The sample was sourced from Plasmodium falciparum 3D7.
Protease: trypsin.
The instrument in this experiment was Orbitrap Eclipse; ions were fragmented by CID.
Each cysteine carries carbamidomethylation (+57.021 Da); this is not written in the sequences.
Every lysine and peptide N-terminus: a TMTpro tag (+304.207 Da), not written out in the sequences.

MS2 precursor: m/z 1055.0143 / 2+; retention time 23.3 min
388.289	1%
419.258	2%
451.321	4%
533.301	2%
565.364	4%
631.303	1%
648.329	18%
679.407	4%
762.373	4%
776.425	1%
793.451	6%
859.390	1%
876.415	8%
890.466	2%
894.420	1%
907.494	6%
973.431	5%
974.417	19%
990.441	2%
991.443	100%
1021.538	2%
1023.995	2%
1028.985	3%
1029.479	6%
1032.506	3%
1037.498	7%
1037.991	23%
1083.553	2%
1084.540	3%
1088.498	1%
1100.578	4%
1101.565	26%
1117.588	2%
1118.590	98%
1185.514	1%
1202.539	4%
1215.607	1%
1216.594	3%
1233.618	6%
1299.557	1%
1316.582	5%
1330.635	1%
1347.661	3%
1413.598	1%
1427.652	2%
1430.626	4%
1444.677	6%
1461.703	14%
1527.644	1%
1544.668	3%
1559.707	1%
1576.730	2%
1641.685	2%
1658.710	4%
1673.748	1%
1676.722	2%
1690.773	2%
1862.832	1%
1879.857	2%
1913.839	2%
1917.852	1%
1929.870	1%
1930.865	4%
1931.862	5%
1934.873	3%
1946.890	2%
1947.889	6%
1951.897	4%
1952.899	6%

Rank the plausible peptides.
NNDNNDPNNNNNK 0.99

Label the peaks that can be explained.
{"b1": 419.258, "y1": 451.321, "b2": 533.301, "y2": 565.364, "b3-17": 631.303, "b3": 648.329, "y3": 679.407, "b4": 762.373, "y4-17": 776.425, "y4": 793.451, "b5-17": 859.390, "b5": 876.415, "y5-17": 890.466, "y5": 907.494, "b6-18": 973.431, "b6-17": 974.417, "b6": 991.443, "y6": 1021.538, "b7": 1088.498, "y7-17": 1101.565, "y7": 1118.590, "b8-17": 1185.514, "b8": 1202.539, "y8-18": 1215.607, "y8-17": 1216.594, "y8": 1233.618, "b9-17": 1299.557, "b9": 1316.582, "y9-17": 1330.635, "y9": 1347.661, "b10-17": 1413.598, "b10": 1430.626, "y10-17": 1444.677, "y10": 1461.703, "b11-17": 1527.644, "b11": 1544.668, "y11-17": 1559.707, "y11": 1576.730, "b12-17": 1641.685, "b12": 1658.710, "y12-17": 1673.748, "y12": 1690.773}